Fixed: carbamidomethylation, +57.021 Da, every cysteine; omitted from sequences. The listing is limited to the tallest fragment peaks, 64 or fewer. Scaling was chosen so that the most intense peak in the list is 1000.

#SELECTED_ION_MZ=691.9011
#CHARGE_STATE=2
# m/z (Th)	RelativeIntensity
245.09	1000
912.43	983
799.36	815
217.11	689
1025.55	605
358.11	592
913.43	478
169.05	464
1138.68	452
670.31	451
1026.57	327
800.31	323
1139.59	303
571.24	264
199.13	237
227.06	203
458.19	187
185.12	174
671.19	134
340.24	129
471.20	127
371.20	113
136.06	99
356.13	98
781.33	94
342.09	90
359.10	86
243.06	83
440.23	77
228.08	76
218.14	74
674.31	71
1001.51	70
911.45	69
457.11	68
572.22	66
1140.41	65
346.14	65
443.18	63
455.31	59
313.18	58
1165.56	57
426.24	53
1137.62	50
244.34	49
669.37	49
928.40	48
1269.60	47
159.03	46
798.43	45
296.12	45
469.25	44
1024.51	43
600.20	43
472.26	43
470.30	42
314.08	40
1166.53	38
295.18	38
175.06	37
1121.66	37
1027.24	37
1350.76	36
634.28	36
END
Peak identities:
- y(1), 185.12
- y(2), 314.08
- y(3), 371.20
- y(4), 458.19
- y(5), 571.24
- y(6), 670.31
- y(7), 799.36
- y(8), 912.43
- y(9), 1025.55
- y(10), 1138.68
- y(11), 1269.60
- b(2), 245.09
- b(3), 358.11
- b(4), 471.20
- y(2)-H2O, 296.12
- y(4)-H2O, 440.23
- y(7)-H2O, 781.33
- y(10)-NH3, 1121.66
- b(2)-H2O, 227.06
- b(3)-H2O, 340.24
- a(2), 217.11
- a(4), 443.18
- b(3) isotope, 359.10
- b(4) isotope, 472.26
- y(5) isotope, 572.22
- y(6) isotope, 671.19
- y(7) isotope, 800.31
- y(8) isotope, 913.43
- y(9) isotope, 1026.57
- y(10) isotope, 1139.59
Putative peptide: LMLLLEVISGER[Label:13C(6)15N(4)] [99%]
Mods: a heavy SILAC label on R12; Mass error: -0.1 ppm; Backbone bonds with an ion: 11 of 11

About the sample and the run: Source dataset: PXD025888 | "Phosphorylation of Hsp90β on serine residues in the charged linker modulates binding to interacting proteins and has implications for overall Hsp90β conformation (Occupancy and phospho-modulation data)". Sample species: Homo sapiens. Acquired on Orbitrap Fusion. Fragments were measured at unit resolution, so match them within 0.5 m/z.